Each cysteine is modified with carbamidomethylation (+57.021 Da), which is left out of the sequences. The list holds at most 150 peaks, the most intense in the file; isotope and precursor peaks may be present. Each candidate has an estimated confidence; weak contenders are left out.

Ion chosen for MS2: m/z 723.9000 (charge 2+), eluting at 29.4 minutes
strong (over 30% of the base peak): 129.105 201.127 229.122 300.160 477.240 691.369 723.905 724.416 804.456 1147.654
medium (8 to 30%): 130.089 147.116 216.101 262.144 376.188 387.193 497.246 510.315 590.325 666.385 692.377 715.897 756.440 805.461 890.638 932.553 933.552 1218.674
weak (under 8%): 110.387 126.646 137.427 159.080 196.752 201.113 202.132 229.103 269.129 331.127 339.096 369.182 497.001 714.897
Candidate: (+43.01)-TGKANKITITNDK
Conf.: 0.90
Next best: none
Mods: carbamylation on the N-terminus
Chemical formula: C60H107N19O22
Calculated mass: 1445.7838 Da
Mass error: +1.1 ppm
Precursor neutral mass: 1445.785 Da
Residues whose order the peaks leave open: T1-N5
Fragment ions: 723.905 [p 2+]; 804.456 [y7]; 691.369 [y6]; 477.240 [y4]; 129.105 [y1-H2O]; 756.440 [b7]; 805.461 [y7 M+1]; 262.144 [y2]; 147.116 [y1]; 933.552 [y8 M+1]; 932.553 [y8]; 376.188 [y3]; 692.377 [y6 M+1]; 590.325 [y5]; 130.089 [y1-NH3]; 497.246 [b5-H2O]; 714.897 [p-H2O 2+]; 331.127 [internal TND]

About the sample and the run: The biological material was derived from Homo sapiens. Peptides were fragmented with HCD.